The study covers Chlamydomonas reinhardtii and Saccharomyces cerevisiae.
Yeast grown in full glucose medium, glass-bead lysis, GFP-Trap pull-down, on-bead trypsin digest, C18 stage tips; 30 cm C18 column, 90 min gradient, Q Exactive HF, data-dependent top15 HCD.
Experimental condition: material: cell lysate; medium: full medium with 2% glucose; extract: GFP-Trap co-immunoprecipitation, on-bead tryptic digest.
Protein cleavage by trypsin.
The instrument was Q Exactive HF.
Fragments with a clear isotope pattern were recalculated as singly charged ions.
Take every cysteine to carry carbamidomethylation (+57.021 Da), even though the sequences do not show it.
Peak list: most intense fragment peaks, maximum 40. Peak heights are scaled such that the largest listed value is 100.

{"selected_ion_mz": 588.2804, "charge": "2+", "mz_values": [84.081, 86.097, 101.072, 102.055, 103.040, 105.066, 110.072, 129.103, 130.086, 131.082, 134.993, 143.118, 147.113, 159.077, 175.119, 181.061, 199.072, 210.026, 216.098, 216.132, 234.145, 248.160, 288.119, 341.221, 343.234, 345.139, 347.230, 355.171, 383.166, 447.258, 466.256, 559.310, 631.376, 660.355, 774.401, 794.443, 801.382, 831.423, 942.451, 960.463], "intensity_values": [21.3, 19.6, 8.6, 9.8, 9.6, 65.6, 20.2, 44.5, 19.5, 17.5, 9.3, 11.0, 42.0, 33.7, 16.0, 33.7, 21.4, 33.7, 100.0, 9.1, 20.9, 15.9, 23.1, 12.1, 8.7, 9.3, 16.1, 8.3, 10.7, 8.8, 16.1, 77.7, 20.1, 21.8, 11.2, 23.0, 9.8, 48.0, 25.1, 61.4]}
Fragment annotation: 147.11 = y1 | 234.15 = y2 | 347.23 = y3 | 559.31 = y5 | 660.36 = y6 | 774.40 = y7 | 831.42 = y8 | 960.46 = y9 | 216.10 = b2 | 345.14 = b3 | 129.10 = y1-H2O | 130.09 = y1-NH3 | 216.13 = y2-H2O | 942.45 = y9-H2O | 199.07 = b2-NH3 | 84.08 = Imm-K-NH3 | 86.10 = Imm-L/I | 101.07 = Imm-Q | 102.06 = Imm-E
Suggested sequence: SQEGNTPDLSK [0.99]
PTMs: none
Chemical formula: C47H78N14O21
Monoisotopic mass: 1174.5466 Da
Mass error: -0.3 ppm
Explained intensity: 59%
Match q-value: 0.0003
Protein: Cytoplasmic 60S subunit biogenesis factor REI1 (REI1, P38344)